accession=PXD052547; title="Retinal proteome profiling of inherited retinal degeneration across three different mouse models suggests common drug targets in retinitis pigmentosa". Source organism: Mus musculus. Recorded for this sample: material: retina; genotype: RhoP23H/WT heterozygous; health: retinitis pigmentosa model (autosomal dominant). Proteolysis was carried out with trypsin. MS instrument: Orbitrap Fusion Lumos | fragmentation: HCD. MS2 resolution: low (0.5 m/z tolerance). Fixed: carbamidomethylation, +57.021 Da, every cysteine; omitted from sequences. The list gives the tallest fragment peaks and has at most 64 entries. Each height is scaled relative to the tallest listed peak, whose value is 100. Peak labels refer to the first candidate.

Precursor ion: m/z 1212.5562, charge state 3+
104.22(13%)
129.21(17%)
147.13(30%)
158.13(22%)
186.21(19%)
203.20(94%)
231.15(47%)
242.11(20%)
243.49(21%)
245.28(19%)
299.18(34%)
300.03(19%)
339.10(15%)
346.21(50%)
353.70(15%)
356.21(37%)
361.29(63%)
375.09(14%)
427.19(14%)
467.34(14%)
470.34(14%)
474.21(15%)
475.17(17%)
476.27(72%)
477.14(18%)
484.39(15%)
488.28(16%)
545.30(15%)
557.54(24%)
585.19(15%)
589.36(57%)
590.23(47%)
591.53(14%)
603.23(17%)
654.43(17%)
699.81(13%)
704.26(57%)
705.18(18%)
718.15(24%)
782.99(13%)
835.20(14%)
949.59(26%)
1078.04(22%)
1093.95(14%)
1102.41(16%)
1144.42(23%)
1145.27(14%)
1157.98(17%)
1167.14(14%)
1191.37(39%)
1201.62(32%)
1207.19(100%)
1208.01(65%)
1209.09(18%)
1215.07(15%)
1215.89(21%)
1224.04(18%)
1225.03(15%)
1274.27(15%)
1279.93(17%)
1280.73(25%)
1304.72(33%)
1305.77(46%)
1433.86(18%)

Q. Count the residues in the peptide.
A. Residue count: 31.

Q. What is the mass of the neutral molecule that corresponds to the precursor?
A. 3634.647 Da, where the mass equals 3 times (m/z − 1.00728).

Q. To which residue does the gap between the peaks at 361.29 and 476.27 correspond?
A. The interval measures 114.98 and matches aspartate (D), residue mass 115.03.

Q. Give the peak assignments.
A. 129.21 y1-H2O, 147.13 y1, 203.20 a2, 231.15 b2, 242.11 y2-H2O, 346.21 b3, 361.29 y3, 475.17 b4, 476.27 y4, 477.14 y4 iso1, 589.36 y5, 704.26 y6, 705.18 y6 iso1, 718.15 b6, 949.59 y8, 1093.95 b19-NH3^2+ or b19-H2O^2+, 1102.41 b19^2+, 1144.42 y20^2+, 1157.98 b20-NH3^2+ or b20-H2O^2+, 1304.72 y11

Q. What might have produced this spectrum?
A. MVDEDQDEEEEKDSILGQLQNLQNMDLDTIK (98%)

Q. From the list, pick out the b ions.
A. b2, b3, b4, b6 and b19.